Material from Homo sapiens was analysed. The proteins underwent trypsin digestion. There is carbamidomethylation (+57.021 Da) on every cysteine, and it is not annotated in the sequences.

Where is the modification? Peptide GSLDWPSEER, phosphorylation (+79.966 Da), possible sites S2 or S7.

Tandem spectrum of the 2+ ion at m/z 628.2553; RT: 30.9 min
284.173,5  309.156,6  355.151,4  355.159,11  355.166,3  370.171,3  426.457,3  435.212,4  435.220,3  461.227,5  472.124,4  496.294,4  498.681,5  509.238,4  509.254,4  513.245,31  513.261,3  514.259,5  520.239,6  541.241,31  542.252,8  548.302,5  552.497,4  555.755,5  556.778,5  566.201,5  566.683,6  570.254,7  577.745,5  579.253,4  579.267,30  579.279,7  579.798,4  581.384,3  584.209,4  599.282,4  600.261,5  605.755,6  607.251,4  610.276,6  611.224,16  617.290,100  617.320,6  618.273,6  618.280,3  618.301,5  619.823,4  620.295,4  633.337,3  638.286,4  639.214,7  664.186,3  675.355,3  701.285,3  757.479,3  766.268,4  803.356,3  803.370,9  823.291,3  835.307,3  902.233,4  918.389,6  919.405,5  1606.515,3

The answer is S2, corresponding to GS(ph)LDWPSEER. When tested against y5 at 617.290, b5 at 639.214 and y6 at 803.370, the placement at S2 holds and the placement at S7 does not.

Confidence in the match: 99%
Identified fragments: 617.290 = y5 | 541.241 = b5-H3PO4 | 579.267 = prec-H3PO4 2+ | 611.224 = a5 | 355.159 = b4-H3PO4 | 803.370 = y6 | 639.214 = b5 | 520.239 = y4 | 918.389 = y7 | 600.261 = y5-NH3 | 638.286 = b6-H3PO4 | 599.282 = y5-H2O | 823.291 = b7